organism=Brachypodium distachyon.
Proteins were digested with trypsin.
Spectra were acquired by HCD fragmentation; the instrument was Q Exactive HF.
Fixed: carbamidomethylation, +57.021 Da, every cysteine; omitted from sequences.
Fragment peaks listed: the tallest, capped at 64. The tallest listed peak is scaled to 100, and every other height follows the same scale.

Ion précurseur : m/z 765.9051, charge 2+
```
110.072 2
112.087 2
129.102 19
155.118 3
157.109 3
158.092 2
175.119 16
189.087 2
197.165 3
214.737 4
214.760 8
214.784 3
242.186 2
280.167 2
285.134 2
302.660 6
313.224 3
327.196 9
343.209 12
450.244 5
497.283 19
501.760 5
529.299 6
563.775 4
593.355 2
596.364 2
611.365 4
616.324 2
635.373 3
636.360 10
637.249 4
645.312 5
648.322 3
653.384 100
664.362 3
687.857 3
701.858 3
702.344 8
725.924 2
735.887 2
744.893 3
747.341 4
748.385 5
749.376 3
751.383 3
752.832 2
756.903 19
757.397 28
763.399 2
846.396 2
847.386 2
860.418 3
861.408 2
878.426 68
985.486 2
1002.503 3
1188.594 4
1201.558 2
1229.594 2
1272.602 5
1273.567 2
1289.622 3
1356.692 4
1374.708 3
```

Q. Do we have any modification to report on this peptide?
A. No.

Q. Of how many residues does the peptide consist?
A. 14 residues in total.

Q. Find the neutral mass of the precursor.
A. 1529.796 Da, found by subtracting 1.00728 from the m/z and multiplying the difference by 2.

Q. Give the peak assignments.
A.
175.119  y_1
343.209  y_3
596.364  y_5
653.384  y_6
1002.503  y_9
501.760  y_9++
1289.622  y_12
645.312  y_12++
701.858  y_13++
242.186  b_2
313.224  b_3
529.299  b_5
616.324  b_6
763.399  b_7
878.426  b_8
1188.594  b_11
1356.692  b_13
157.109  y_1-H2O
158.092  y_1-NH3
636.360  y_6-NH3
751.383  y_7-NH3
985.486  y_9-NH3
1201.558  y_11-NH3
1272.602  y_12-NH3
860.418  b_8-H2O
756.903  p-H2O++
757.397  p-NH3++
112.087  imm. R-NH3

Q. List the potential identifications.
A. KIASESFDGPRPAR, probability 99%